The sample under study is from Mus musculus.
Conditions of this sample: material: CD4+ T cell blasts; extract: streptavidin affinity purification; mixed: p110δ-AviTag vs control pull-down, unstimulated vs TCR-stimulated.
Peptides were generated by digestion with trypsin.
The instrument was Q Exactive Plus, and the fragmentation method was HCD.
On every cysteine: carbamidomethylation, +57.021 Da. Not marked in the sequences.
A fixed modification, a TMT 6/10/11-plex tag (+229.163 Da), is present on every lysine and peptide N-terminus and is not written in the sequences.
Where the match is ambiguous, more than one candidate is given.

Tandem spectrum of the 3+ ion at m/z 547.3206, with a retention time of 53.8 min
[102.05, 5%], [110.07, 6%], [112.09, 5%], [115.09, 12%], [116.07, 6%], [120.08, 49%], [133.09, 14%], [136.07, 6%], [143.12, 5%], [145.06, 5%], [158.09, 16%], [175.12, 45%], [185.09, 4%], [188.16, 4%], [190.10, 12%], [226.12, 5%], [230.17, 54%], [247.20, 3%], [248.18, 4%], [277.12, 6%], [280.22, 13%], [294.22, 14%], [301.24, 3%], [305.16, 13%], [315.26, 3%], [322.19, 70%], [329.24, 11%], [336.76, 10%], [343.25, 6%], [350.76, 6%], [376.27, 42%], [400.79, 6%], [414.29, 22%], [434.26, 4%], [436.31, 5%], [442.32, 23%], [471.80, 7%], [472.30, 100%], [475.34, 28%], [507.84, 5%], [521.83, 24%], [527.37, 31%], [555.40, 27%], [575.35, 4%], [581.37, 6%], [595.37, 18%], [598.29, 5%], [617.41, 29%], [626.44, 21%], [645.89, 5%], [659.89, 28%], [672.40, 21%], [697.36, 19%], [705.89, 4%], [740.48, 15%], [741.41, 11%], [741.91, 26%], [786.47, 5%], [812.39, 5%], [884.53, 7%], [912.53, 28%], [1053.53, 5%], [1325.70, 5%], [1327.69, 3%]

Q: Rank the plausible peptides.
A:
1. KLQDVFEFR - 99%

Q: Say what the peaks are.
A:
472.30 b_4^2+
322.19 y_2
230.17 cleaved tag
120.08 F immonium
175.12 y_1
659.89 b_7^2+
521.83 b_5^2+
697.36 y_5
595.37 b_6^2+
158.09 y_1-17
294.22 b_1^2+
305.16 y_2-17
350.76 b_2^2+
277.12 int(FE)
112.09 R-17 immonium
1053.53 y_8
812.39 y_6
226.12 y_3^2+
102.05 E immonium
598.29 y_4

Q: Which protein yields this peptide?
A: Bromodomain-containing protein 2 (Brd2, Q7JJ13), residues 440 to 448.

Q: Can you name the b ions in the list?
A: b1, b2, b4, b5, b6 and b7.